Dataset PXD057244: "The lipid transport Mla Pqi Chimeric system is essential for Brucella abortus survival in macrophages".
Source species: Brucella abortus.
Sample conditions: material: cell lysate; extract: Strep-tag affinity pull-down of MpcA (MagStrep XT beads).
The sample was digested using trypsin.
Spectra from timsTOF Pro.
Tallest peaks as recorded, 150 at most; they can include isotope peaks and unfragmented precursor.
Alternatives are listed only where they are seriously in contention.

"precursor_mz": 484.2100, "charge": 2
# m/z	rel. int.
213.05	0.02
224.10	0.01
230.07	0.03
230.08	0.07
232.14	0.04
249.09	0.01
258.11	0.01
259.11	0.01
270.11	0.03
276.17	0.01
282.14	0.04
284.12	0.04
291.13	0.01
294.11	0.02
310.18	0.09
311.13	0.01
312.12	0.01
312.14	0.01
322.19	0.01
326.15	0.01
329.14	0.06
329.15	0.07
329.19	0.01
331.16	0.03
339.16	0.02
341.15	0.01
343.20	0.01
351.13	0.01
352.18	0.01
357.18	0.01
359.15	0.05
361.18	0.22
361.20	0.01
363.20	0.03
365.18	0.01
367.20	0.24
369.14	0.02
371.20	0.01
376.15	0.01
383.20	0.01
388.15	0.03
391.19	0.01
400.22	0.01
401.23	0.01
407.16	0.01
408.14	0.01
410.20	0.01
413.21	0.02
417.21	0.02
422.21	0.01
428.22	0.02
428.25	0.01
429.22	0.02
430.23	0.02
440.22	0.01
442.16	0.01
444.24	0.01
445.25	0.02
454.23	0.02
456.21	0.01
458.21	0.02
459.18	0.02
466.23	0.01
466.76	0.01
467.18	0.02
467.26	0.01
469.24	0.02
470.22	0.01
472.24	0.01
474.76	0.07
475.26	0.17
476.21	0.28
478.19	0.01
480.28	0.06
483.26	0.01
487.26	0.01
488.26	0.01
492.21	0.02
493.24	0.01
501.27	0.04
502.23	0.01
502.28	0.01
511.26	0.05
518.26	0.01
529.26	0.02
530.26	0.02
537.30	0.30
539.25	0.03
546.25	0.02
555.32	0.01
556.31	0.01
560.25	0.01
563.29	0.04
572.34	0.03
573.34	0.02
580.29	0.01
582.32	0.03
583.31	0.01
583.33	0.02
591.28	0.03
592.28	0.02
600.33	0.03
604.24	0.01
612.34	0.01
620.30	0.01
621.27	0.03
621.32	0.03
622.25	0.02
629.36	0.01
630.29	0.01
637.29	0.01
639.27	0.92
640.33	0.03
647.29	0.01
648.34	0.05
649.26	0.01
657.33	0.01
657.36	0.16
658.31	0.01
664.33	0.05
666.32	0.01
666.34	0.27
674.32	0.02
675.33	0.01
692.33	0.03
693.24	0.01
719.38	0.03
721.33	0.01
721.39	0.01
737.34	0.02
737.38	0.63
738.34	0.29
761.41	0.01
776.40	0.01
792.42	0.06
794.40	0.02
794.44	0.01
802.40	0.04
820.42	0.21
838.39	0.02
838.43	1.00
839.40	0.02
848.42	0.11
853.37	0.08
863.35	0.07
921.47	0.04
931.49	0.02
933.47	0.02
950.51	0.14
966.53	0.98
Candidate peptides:
- NDVYDEGR: secure, 99%
Molecular formula: C39H58N12O17; Monoisotopic mass: 966.4043 Da; Error: +1.2 ppm; Share of listed intensity explained: 24%; Bond coverage: 6 of 7; Taxon: Brucella abortus; Neutral mass: 966.405 Da; Order not shown by the fragments: G7-R8
Annotation: 639.27 [y5+], 738.34 [y6+], 476.21 [y4+], 361.18 [y3+], 853.37 [y7+], 230.08 [b2+], 329.15 [b3+], 232.14 [y2+], 621.27 [y5-H2O+], 622.25 [y5-NH3+], 213.05 [b2-NH3+], 459.18 [y4-NH3+], 492.21 [b4+], 408.14 [int(YDE)], 312.12 [b3-NH3+]
Probable second peptide in the scan: KTAEGLGYK (2+), giving 310.18 [y2+], 367.20 [y3+], 430.23 [b4+], 480.28 [y4+], 537.30 [y5+], 600.33 [b6+], 657.36 [b7+], 666.34 [y6+], 737.38 [y7+], 820.42 [b8+], 838.43 [y8+]